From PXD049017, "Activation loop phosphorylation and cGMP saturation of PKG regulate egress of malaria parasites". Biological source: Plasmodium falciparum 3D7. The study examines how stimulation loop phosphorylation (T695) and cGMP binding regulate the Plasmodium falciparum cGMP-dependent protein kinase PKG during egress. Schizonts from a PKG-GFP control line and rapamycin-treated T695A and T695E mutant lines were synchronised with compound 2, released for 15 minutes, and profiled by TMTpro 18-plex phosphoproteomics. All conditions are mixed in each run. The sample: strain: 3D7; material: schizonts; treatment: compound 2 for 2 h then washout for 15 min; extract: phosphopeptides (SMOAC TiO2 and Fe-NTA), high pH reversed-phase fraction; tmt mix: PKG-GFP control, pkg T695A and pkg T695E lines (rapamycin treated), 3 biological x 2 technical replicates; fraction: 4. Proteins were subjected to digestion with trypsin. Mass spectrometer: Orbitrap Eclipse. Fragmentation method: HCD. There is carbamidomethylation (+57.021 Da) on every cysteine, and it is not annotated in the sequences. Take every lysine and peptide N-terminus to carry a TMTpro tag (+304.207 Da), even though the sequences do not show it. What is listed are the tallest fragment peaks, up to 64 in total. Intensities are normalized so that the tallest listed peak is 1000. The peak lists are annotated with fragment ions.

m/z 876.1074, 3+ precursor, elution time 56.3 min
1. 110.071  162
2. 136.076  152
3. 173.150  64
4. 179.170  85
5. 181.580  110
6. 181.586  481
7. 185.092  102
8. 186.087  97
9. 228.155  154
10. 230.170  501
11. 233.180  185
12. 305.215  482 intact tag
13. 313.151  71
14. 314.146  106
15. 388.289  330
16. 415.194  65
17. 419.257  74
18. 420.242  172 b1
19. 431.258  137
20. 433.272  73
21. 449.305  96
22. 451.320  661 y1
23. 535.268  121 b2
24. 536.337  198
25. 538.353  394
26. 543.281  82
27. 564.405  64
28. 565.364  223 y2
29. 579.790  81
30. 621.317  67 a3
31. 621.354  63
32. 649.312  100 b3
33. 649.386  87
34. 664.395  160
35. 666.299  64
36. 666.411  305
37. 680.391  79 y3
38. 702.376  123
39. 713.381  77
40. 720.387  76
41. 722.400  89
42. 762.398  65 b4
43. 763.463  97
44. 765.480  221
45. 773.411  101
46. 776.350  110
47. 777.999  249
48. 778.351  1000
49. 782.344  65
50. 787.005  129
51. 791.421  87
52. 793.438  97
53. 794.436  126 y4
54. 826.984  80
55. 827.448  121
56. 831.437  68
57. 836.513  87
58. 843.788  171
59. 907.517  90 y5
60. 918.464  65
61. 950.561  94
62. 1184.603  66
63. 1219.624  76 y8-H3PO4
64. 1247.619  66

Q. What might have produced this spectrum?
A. DDNIKDDNT(+79.97)INDNK
Reliability: very strong
Other candidates: nothing close

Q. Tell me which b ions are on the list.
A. b1, b2, b3 and b4.